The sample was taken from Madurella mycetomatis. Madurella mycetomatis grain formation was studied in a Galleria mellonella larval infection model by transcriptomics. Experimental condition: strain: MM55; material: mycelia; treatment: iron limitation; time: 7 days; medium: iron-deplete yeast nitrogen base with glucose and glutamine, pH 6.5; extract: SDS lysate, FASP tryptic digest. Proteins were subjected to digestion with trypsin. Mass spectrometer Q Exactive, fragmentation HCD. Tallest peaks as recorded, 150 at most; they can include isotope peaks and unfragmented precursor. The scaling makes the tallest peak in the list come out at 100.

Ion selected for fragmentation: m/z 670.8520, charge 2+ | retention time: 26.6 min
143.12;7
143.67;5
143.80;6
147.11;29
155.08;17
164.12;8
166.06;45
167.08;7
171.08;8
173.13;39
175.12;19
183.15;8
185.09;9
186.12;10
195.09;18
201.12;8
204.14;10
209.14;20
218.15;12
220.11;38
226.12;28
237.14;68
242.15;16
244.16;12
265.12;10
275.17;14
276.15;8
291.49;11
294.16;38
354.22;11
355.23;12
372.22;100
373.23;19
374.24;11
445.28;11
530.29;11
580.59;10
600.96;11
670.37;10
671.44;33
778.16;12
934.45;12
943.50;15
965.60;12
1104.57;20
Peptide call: VHGIEGAFSAPGAK
Chance of being right: 99%
PTMs: none
Chemical formula: C60H93N17O18
Theoretical neutral mass: 1339.6884 Da
Share of listed intensity explained: 50%
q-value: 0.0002
Protein's organism: Madurella mycetomatis
Specificity: one end was not made by the enzyme
Residues whose order the peaks leave open: V1-H2, I4-F8, S9-A10
Ion assignments: 372.22 -> y4, 237.14 -> b2, 294.16 -> b3, 147.11 -> y1, 226.12 -> int. APG, 209.14 -> a2, 1104.57 -> y12, 373.23 -> y4 iso1, 195.09 -> int. HG, 155.08 -> int. PG, 275.17 -> y3, 218.15 -> y2, 530.29 -> y6, 354.22 -> y4-H2O, 201.12 -> y2-NH3, 276.15 -> b3-H2O